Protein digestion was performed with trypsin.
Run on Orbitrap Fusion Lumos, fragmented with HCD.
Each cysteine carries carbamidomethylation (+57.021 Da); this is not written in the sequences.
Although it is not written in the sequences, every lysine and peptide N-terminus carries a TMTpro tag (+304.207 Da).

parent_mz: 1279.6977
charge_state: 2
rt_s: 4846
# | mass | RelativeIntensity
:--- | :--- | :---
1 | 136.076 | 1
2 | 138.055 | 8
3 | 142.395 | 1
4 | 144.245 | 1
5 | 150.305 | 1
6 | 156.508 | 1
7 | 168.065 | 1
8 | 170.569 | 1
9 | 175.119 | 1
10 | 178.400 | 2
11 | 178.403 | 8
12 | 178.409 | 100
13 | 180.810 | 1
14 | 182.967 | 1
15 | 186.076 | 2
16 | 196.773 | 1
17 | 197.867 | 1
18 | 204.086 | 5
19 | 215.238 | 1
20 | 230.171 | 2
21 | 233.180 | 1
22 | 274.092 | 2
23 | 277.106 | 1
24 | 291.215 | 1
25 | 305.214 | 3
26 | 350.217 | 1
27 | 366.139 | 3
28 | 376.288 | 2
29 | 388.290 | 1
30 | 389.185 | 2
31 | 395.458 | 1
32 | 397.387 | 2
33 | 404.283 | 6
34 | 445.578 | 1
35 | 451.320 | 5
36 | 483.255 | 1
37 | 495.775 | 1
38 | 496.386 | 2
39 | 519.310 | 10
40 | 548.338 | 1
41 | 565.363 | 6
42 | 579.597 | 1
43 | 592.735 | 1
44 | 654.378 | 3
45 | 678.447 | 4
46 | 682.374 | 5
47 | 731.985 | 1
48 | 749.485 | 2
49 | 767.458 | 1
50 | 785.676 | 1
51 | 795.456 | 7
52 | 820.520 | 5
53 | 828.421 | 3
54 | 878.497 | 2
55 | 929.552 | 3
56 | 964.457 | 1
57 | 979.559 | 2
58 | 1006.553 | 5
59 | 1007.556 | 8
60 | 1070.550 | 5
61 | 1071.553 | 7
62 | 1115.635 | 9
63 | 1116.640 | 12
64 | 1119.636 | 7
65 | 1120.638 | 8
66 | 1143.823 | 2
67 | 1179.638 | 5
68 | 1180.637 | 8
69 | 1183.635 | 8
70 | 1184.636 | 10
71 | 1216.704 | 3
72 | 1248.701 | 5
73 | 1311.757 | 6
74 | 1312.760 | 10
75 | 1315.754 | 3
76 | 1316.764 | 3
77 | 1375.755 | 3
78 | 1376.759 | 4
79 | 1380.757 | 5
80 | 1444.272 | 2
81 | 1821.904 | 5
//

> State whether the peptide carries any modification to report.
Yes, it has oxidation on M5 and oxidation on M11.

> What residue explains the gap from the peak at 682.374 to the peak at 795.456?
Between the peaks lies a gap of 113.082, matching leucine or isoleucine (L/I), for which the residue mass is 113.084.

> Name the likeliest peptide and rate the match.
#1 VDYIM[+15.9949]QLPVPM[+15.9949]DAALNK - 0.99

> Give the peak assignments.
136.076: Imm-Y, 305.214: whole tag, 376.288: a1, 389.185: internal IM[+15.9949]Q, 404.283: b1, 451.320: y1, 519.310: b2, 548.338: y2-NH3, 565.363: y2, 654.378: a3, 678.447: y3, 682.374: b3, 749.485: y4, 767.458: a4, 795.456: b4, 820.520: y5, 878.497: b5-CH4SO, 1006.553: b6-CH4SO, 1070.550: b6, 1115.635: y8-CH4SO, 1119.636: b7-CH4SO, 1120.638: b7-CH4SO isotope, 1179.638: y8, 1183.635: b7, 1184.636: b7 isotope, 1311.757: y10-CH4SO, 1315.754: b9-CH4SO, 1316.764: b9-CH4SO isotope, 1375.755: y10, 1376.759: y10 isotope

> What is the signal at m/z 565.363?
At m/z 565.363 the ion is y2, which denotes the last 2 residues (NK), charge 1+.

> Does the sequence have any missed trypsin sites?
The peptide contains none.